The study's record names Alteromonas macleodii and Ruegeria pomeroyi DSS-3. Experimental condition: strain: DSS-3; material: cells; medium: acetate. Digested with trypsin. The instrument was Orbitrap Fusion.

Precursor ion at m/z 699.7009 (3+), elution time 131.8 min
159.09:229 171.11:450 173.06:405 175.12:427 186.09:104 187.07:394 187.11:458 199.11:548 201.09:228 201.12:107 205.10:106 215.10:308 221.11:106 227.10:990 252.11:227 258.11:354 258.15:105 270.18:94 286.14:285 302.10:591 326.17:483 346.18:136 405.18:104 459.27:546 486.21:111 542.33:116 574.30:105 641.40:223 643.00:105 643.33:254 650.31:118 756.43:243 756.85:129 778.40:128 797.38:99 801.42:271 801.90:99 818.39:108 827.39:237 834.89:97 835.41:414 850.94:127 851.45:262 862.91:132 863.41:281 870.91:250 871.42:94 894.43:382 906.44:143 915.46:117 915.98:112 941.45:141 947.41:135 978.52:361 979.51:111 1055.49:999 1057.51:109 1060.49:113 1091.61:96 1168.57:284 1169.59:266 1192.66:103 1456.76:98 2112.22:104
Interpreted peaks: 542.33 y5 | 641.40 y6 +V | 778.40 y7 +D[Cation:Na] | 978.52 y9 +TV | 1091.61 y10 +I | 1192.66 y11 +T | 801.42 y14(2+) +FFD | 850.94 y15(2+) +V | 915.46 y16(2+) +E | 643.00 y17(3+) +P | 171.11 b2 +VA | 258.15 y2-17
Sequence: VAPEVFFDTITVDVGPLQK and a sodium ion in place of a proton (+21.982 Da), position not fixed by the fragments
Reliability: 40%
Alternatives: none in contention
Neutral mass: 2096.081 Da